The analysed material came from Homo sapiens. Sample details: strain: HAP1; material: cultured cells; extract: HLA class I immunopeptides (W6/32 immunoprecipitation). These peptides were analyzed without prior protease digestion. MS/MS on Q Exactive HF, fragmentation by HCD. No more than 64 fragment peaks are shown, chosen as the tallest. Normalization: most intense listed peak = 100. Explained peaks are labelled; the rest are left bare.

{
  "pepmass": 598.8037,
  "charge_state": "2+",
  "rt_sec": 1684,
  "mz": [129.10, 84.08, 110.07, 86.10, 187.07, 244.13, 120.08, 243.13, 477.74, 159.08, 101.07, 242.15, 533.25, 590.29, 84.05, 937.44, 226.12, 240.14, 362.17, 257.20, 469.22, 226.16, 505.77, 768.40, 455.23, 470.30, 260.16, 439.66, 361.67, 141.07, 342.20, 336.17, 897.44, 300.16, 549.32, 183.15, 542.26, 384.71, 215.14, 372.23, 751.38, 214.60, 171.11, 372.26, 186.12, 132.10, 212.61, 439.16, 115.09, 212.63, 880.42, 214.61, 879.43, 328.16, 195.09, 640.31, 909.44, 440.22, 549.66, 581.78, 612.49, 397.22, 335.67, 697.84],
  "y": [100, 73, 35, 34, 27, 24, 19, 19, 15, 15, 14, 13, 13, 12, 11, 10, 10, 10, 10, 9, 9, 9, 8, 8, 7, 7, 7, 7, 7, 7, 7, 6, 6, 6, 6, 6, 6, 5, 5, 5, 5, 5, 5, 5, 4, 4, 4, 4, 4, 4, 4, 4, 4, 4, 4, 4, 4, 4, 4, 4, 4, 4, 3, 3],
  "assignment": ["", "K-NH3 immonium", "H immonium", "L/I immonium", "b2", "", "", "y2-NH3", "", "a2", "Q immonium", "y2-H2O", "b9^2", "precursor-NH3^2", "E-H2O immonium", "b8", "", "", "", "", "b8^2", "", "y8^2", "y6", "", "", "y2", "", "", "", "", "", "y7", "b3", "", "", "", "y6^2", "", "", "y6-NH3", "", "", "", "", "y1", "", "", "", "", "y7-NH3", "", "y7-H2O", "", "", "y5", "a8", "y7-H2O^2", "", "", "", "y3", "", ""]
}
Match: GELEKENHQL (confidence 0.99)
Formula: C50H81N15O19; Monoisotopic mass: 1195.5833 Da; Error: +8.0 ppm; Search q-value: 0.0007; Protein match: Protein Daple (CCDC88C, Q9P219); Location: 497-506; Organism: Homo sapiens; Precursor neutral mass: 1195.593 Da; Order not shown by the fragments: G1-E2, E6-N7